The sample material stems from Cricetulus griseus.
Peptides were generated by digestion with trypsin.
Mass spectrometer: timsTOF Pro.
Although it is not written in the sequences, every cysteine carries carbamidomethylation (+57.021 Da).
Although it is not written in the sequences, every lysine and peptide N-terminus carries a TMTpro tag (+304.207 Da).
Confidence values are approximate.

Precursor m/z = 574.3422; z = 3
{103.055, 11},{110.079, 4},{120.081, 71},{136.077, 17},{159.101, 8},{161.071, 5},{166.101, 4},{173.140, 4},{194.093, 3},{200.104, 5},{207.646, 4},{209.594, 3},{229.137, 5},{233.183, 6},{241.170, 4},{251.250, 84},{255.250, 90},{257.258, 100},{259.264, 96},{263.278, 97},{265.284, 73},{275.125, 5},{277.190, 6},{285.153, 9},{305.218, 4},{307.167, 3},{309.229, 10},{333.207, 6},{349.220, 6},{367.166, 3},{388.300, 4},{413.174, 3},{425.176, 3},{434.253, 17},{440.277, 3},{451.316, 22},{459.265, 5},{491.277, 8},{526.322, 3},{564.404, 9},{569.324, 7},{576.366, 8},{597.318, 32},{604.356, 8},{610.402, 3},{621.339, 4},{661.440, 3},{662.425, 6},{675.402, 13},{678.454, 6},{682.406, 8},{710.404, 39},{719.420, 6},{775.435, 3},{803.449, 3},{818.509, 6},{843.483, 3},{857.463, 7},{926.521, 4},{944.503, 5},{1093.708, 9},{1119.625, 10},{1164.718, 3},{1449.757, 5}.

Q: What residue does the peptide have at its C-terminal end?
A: K, that is, lysine.

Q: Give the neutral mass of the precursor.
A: The calculation (m/z − 1.00728) × 3 returns 1720.005 Da.

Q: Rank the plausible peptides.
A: {"EYLFSVNIK": "high, 99%"}

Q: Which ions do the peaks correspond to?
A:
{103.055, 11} ?,{110.079, 4} ?,{120.081, 71} immonium F,{136.077, 17} immonium Y,{159.101, 8} ?,{161.071, 5} ?,{166.101, 4} ?,{173.140, 4} ?,{194.093, 3} ?,{200.104, 5} ?,{207.646, 4} ?,{209.594, 3} ?,{229.137, 5} ?,{233.183, 6} ?,{241.170, 4} ?,{251.250, 84} ?,{255.250, 90} ?,{257.258, 100} ?,{259.264, 96} ?,{263.278, 97} ?,{265.284, 73} ?,{275.125, 5} ?,{277.190, 6} ?,{285.153, 9} ?,{305.218, 4} ?,{307.167, 3} ?,{309.229, 10} ?,{333.207, 6} ?,{349.220, 6} ?,{367.166, 3} ?,{388.300, 4} ?,{413.174, 3} ?,{425.176, 3} ?,{434.253, 17} b1,{440.277, 3} ?,{451.316, 22} y1,{459.265, 5} ?,{491.277, 8} ?,{526.322, 3} ?,{564.404, 9} y2,{569.324, 7} a2,{576.366, 8} ?,{597.318, 32} b2,{604.356, 8} ?,{610.402, 3} ?,{621.339, 4} ?,{661.440, 3} ?,{662.425, 6} ?,{675.402, 13} ?,{678.454, 6} y3,{682.406, 8} a3,{710.404, 39} b3,{719.420, 6} ?,{775.435, 3} ?,{803.449, 3} ?,{818.509, 6} ?,{843.483, 3} ?,{857.463, 7} b4,{926.521, 4} ?,{944.503, 5} b5,{1093.708, 9} ?,{1119.625, 10} ?,{1164.718, 3} ?,{1449.757, 5} ?.

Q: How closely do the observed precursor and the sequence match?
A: The expected m/z is 574.3425, making the error -0.5 ppm.

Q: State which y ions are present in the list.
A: y1, y2 and y3.

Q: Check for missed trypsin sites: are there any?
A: No missed sites.